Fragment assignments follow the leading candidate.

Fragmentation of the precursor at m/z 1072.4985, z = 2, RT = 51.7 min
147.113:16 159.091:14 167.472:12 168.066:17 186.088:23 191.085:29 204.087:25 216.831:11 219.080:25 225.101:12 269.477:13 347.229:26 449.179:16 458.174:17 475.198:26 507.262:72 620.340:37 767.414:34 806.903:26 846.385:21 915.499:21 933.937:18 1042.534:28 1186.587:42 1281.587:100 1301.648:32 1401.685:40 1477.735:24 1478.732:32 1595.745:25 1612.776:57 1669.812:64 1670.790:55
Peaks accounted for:
147.113 y1
186.088 internal-AN
191.085 a2
219.080 b2
347.229 y3
458.174 b5-NH3
475.198 b5
507.262 y4
620.340 y5
767.414 y6
806.903 y14++
1042.534 y8
1186.587 y10
1401.685 y12
1595.745 y14-NH3
1612.776 y14
1669.812 y15
ID: SMANAGPNTNGSQFFLC(cam)TVK
Conf.: almost certain
Monoisotopic mass: 2142.9827 Da; Intensity explained: 58%; Bond coverage: 11 of 19; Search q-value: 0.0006; Neutral mass: 2142.982 Da; Residues whose order the peaks leave open: S1-M2, A3-A5, P7-N8, T9-N10, G11-S12, Q13-F14, T18-V19

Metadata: The peptides result from digestion with trypsin. Fragmented using HCD.